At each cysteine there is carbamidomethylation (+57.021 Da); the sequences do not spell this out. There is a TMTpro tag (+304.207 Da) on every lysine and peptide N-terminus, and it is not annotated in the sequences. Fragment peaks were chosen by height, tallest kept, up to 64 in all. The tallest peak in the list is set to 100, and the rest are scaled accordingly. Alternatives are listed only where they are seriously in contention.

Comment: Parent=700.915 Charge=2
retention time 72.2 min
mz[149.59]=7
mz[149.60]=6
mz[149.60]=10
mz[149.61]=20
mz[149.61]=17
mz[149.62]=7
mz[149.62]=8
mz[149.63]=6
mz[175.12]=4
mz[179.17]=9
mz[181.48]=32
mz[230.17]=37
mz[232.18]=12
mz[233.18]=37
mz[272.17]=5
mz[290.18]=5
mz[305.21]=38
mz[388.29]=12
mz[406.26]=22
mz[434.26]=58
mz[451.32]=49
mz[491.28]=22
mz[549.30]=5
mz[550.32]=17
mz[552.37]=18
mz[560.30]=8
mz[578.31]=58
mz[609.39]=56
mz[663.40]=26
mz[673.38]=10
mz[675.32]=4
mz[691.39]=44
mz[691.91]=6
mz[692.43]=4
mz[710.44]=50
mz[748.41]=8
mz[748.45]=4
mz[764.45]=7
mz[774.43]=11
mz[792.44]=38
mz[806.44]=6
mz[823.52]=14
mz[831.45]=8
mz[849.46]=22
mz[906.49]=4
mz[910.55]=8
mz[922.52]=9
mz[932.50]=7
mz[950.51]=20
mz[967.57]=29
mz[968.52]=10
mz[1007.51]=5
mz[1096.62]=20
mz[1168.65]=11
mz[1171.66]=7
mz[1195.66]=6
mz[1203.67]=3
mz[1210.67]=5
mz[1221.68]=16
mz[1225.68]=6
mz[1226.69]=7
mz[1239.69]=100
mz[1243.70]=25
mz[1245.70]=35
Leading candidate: EGSLTGTK [0.99]
Monoisotopic mass: 1399.8168 Da; Matched intensity: 56%; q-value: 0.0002; Precursor neutral mass: 1399.815 Da; Order not shown by the fragments: none
Fragment matches: whole tag = 305.21, a1 = 406.26, b1 = 434.26, y1 = 451.32, b2 = 491.28, a3 = 550.32, y2 = 552.37, b3-H2O = 560.30, b3 = 578.31, y3 = 609.39, a4 = 663.40, b4-H2O = 673.38, b4 = 691.39, precursor-H2O^2+ = 691.91, y4-H2O = 692.43, y4 = 710.44, a5 = 764.45, b5-H2O = 774.43, b5 = 792.44, y5 = 823.52, b6-H2O = 831.45, b6 = 849.46, y6 = 910.55, a7 = 922.52, b7-H2O = 932.50, b7 = 950.51, y7 = 967.57

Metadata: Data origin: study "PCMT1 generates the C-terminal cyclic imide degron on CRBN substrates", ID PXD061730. The study covers Homo sapiens and Mus musculus. Sample details: run type: fraction series; material: hippocampus; tmt channels: wild type and Crbn knockout mice (4 each); fraction: 4. Digestion was done with trypsin. Peptides were fragmented with HCD and the spectra were recorded on Orbitrap Eclipse.